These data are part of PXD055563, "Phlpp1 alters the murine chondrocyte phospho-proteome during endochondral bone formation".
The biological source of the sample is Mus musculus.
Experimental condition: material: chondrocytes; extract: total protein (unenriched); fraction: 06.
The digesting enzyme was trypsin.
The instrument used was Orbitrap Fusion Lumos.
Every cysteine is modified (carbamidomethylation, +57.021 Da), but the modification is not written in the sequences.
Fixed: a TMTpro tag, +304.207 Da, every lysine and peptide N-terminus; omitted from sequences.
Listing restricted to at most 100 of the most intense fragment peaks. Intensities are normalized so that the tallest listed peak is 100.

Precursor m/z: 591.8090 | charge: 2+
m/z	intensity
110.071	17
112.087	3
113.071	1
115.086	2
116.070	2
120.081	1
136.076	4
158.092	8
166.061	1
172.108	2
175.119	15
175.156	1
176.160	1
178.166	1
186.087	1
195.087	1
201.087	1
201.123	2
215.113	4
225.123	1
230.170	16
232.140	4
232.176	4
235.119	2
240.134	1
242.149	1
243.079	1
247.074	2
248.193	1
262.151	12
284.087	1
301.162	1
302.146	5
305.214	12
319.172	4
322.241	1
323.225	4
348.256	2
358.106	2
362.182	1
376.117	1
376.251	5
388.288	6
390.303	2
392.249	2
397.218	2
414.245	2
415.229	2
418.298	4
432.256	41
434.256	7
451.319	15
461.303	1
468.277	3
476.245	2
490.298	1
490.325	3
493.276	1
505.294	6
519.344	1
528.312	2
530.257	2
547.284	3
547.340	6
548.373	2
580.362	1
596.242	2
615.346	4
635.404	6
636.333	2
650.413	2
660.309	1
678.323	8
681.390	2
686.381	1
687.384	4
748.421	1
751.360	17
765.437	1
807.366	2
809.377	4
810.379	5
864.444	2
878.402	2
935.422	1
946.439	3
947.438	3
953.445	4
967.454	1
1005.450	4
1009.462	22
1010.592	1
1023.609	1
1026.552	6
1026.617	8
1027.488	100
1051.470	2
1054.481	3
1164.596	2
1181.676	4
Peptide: AEMDLSGR (prob. 99%)
Modifications: only the fixed ones; Molecular formula: C42[13C]7H84N12[15N]2O17S; Calculated monoisotopic mass: 1181.6035 Da; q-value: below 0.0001; Protein match: Coagulation factor XIII A chain (F13a1, Q8BH61); Protein positions: 246-253; Protein's organism: Mus musculus; Observed mass: 1181.603 Da
Peak labels:
* 112.09 = immonium R-NH3
* 158.09 = y1-NH3
* 175.12 = y1
* 215.11 = y2-NH3
* 232.14 = y2
* 301.16 = y3-H2O
* 302.15 = y3-NH3
* 305.21 = whole tag
* 319.17 = y3
* 348.26 = a1
* 358.11 = int(EMD-H2O)
* 376.12 = int(EMD)
* 376.25 = b1
* 414.25 = y4-H2O
* 415.23 = y4-NH3
* 432.26 = y4
* 505.29 = b2
* 530.26 = y5-NH3
* 547.28 = y5
* 636.33 = b3
* 660.31 = y6-H2O
* 678.32 = y6
* 751.36 = b4
* 807.37 = y7
* 864.44 = b5